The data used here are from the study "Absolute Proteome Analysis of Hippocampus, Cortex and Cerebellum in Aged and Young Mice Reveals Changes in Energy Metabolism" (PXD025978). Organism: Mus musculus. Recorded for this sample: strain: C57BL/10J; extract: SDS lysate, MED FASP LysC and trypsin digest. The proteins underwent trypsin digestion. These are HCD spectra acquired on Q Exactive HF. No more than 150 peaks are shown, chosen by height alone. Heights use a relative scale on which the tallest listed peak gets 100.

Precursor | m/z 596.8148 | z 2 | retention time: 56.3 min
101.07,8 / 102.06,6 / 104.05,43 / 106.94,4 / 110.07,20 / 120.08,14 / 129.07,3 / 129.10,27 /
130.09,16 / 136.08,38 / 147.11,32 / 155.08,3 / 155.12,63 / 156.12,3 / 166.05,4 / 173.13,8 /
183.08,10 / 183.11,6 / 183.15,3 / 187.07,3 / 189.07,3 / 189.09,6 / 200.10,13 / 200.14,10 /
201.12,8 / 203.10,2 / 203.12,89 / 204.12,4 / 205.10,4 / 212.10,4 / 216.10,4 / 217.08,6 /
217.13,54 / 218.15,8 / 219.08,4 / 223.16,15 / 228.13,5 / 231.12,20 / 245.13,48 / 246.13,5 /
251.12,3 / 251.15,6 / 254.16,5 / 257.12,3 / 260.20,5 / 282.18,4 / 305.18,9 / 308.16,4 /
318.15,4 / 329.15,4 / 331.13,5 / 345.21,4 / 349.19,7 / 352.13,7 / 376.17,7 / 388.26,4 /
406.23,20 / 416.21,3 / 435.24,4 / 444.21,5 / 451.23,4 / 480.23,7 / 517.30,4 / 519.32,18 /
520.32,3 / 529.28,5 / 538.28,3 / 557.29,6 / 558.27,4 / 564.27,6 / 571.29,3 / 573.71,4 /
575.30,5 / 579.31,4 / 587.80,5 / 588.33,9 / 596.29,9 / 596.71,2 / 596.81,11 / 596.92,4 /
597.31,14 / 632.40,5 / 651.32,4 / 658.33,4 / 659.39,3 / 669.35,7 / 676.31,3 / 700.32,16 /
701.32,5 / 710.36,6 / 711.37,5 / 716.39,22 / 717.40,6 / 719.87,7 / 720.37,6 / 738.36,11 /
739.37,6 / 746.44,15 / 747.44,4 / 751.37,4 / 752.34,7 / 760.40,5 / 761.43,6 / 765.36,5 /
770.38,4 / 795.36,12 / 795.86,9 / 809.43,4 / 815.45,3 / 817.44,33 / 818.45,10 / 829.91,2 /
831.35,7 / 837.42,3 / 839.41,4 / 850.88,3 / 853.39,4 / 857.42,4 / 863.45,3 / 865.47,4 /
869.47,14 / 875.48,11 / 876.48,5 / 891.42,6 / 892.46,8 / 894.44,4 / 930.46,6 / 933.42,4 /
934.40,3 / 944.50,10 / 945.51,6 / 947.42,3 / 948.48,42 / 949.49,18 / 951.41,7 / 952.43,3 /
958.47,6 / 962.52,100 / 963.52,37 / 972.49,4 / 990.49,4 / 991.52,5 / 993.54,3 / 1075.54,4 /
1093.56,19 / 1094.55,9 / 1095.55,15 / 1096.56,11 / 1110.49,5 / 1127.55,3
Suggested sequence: VMSENILTGTK - near certain, 99%
PTMs: none | Precursor mass error: -1.6 ppm | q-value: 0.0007 | From protein: Cytosolic acyl coenzyme A thioester hydrolase (Acot7, Q91V12) | Position in protein: 143-153 | Cleavage: one end was not made by the enzyme | Stretches of unproven order: G9-T10
Fragment assignments:
102.06	imm. E
104.05	imm. M
129.10	y1-H2O
130.09	y1-NH3
147.11	y1
203.12	a2
204.12	a2 M+1
231.12	b2
305.18	y3
318.15	b3
331.13	internal SEN
406.23	y4
444.21	internal SENI
519.32	y5
520.32	y5 M+1
538.28	y10-H2O 2+
632.40	y6
746.44	y7
747.44	y7 M+1
770.38	b7-NH3
875.48	y8
944.50	y9-H2O
945.51	y9-H2O M+1
962.52	y9
963.52	y9 M+1
1075.54	y10-H2O
1093.56	y10